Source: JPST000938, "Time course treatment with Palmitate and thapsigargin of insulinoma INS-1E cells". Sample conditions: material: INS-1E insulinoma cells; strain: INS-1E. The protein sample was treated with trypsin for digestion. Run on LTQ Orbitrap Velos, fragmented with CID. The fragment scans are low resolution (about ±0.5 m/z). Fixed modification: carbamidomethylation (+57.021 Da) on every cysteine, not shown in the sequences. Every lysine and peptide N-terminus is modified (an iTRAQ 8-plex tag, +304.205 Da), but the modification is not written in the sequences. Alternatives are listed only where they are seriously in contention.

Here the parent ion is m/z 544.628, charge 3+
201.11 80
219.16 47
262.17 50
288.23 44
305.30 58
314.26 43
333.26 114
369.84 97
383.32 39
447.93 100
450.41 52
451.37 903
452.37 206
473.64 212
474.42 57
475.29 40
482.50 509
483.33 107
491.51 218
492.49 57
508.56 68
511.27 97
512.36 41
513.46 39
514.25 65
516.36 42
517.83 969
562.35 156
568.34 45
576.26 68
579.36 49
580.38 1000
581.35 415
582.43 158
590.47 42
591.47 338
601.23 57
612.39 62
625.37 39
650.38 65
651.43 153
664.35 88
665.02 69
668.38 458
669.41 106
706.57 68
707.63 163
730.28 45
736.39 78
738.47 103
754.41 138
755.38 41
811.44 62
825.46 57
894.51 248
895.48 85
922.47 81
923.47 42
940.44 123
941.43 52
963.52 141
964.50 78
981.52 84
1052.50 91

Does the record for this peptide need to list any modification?
No modifications to list.

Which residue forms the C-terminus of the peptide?
K, lysine.

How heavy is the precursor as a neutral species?
1630.862 Da. Working: subtract the proton mass 1.00728 from the m/z, then multiply by 3.

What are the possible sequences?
{"FESPESAEK": "firm"}

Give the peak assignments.
y1 +K 451.37, y2 +E 580.38, y3 +A 651.43, y4 +S 738.47, y4 2+ 369.84, b3 +FES 668.38, b4 2+ +P 383.32, b5 +E 894.51, b5 2+ 447.93, b6 +S 981.52, b6 2+ 491.51, b7 +A 1052.50, b8 2+ +E 591.47, y2-H2O 562.35, b3-H2O 650.38, b6-H2O 963.52, b6-H2O 2+ or y6 2+ 482.50, b3 iso1 669.41, b5 iso1 895.48